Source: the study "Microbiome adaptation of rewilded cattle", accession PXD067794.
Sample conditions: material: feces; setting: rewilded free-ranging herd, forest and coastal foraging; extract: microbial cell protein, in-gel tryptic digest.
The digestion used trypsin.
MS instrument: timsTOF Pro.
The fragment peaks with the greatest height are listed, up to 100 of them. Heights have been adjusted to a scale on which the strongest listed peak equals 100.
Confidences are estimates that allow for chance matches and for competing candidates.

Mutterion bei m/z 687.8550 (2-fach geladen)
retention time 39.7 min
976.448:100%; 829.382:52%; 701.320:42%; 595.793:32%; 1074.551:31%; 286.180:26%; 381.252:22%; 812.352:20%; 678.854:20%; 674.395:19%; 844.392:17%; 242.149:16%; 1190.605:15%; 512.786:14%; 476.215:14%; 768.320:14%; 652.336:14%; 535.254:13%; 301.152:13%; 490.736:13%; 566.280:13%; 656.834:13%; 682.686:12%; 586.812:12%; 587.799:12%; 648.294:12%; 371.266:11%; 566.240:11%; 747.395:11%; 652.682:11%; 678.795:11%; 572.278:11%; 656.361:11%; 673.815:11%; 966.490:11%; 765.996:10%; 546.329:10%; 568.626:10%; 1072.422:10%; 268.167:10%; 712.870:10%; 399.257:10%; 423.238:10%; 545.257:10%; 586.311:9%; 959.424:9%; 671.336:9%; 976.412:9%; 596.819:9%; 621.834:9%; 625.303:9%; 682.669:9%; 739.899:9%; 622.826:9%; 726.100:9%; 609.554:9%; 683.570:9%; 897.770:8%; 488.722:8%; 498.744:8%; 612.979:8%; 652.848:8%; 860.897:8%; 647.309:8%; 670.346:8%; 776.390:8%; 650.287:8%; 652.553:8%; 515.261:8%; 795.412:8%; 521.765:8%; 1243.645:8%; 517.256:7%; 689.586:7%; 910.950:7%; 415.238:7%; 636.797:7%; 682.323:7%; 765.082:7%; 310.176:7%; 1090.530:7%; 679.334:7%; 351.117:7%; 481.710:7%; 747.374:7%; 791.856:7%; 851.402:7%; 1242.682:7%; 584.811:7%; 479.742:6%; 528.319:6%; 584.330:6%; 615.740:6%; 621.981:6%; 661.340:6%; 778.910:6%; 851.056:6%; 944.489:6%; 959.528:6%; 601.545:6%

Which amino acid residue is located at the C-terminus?
N, asparagine.

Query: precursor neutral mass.
Applying (m/z − 1.00728) × 2 yields 1373.695 Da.

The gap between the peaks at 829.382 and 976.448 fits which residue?
Spacing 147.066 -> phenylalanine (F), residue mass 147.068.

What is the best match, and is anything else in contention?
AITIFQERDPAN
Match confidence: 0.99

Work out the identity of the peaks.
268.167,b3-H2O
286.180,b3
301.152,y3
371.266,a4
381.252,b4-H2O
399.257,b4
488.722,y8++
528.319,b5-H2O
546.329,b5
572.278,y5
586.311,b10++
586.812,b10++ M+1
595.793,y10++
621.834,b11++
652.336,y11++
674.395,b6
678.854,p-H2O++
679.334,p-NH3++
701.320,y6
812.352,y7-NH3
829.382,y7
959.424,y8-NH3
959.528,b8
976.448,y8
1074.551,b9

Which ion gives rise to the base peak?
The identity of the m/z 976.448 peak is y8: the last 8 residues (FQERDPAN), charge 1+.

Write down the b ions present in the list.
b3, b4, b5, b6, b8, b9, b10 and b11.

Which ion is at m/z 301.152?
The peak at m/z 301.152 belongs to y3, i.e. the last 3 residues (PAN), charge 1+.